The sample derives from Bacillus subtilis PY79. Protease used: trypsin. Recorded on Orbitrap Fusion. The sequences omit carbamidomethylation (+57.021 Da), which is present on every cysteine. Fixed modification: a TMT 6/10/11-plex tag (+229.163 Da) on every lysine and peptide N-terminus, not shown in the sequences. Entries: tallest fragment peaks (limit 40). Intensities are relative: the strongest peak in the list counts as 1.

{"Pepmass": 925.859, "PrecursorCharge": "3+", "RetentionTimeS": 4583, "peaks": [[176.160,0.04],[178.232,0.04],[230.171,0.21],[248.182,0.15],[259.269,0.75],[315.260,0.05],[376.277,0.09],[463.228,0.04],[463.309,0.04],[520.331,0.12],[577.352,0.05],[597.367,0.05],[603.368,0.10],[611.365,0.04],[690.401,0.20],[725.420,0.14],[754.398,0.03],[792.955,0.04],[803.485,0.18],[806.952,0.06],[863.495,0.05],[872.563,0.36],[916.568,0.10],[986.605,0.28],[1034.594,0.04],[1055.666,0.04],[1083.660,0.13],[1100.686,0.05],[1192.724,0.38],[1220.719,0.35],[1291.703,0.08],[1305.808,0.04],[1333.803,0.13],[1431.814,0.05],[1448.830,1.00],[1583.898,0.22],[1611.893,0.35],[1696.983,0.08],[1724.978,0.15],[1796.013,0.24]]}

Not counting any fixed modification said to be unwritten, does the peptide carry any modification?
Yes, the peptide bears oxidation on M16.

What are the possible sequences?
LGKDNPHLDYIAILSM[+15.9949]GSK, probability 99%

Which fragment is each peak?
230.171: whole tag | 315.260: a1 | 376.277: y1 | 463.228: PHLD internal | 463.309: y2 | 520.331: y3 | 603.368: y4-CH4SO | 690.401: y5-CH4SO | 754.398: y5 | 803.485: y6-CH4SO | 872.563: b4 | 916.568: y7-CH4SO | 986.605: b5 | 1055.666: a6 | 1083.660: b6 | 1100.686: y9-CH4SO | 1192.724: a7 | 1220.719: b7 | 1305.808: a8 | 1333.803: b8 | 1431.814: b9-NH3 | 1448.830: b9 | 1583.898: a10 | 1611.893: b10 | 1696.983: a11 | 1724.978: b11 | 1796.013: b12

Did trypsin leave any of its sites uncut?
1; cleavage was missed after K3.

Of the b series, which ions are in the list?
b4, b5, b6, b7, b8, b9, b10, b11 and b12.

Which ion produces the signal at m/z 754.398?
Ion: y5. m/z: 754.398. Corresponds to the last 5 residues (SMGSK), charge 1+.

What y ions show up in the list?
y1, y2, y3 and y5.